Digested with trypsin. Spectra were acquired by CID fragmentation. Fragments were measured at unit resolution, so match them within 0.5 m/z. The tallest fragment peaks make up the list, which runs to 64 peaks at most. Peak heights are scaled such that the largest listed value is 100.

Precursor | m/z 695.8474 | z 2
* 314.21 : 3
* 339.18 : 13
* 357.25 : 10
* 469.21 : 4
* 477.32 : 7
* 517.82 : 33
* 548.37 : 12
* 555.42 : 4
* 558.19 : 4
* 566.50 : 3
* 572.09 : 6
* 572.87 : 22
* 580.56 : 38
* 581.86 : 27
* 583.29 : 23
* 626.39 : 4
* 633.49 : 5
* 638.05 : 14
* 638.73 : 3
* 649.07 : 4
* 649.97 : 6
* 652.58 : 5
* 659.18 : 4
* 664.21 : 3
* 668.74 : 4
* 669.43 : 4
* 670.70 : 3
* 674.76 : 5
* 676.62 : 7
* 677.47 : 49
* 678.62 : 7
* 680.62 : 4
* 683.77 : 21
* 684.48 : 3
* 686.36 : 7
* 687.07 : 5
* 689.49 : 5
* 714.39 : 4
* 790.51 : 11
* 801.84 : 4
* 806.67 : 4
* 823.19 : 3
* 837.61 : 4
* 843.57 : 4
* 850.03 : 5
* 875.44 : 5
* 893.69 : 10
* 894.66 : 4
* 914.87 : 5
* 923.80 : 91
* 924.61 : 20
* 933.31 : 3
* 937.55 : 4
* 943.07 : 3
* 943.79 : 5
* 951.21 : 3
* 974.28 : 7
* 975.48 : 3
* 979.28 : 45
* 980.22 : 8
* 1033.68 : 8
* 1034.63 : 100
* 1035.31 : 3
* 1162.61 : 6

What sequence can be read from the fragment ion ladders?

The neutral mass is 1389.680 Da for the 2+ precursor at m/z 695.8474.

y series read C-terminus first; origin at water plus a proton (19.018):
y? 314.21: +295.19 = a stretch that the mass alone does not identify
y? 477.32: +163.11 = Y
y? 548.37: +71.05 = A
y? 677.47: +129.10 = E
y? 790.51: +113.04 = L/I
y? 937.55: +147.04 = F
y? 1034.63: +97.08 = P
y? 1162.61: +127.98 = K/Q
From: last y ion; to: whole peptide (MH+); difference: 228.08 = a gap, perhaps D + L/I, or E + V, or M + P, or N + N

Here is the b series, read from the N-terminus and starting from a proton (1.007):
b? 357.25: +356.24 = a stretch that the mass alone does not identify
b? 714.39: +357.14 = a stretch that the mass alone does not identify
b? 843.57: +129.18 = E

Together the steps give [228.08](K/Q)PFLEAY[295.19], with each open stretch written as its mass. Each L may be isoleucine.

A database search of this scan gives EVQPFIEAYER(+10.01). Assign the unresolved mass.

EV accounts for the 228.08 gap (calc. 228.111).
ER(+10.01) accounts for the 295.19 gap (calc. 295.152).
Whole peptide: calculated 1389.680 Da, measured 1389.680.

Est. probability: 0.99
Peak labels:
314.21: y(2)
339.18: b(3)-H2O or y(5)++
357.25: b(3)
477.32: y(3)
517.82: y(8)++
548.37: y(4)
572.87: y(9)-H2O++
581.86: y(9)++
583.29: b(5)-H2O
677.47: y(5)
678.62: y(5) iso1
714.39: b(6)
790.51: y(6)
843.57: b(7)
937.55: y(7)
1034.63: y(8)
1162.61: y(9)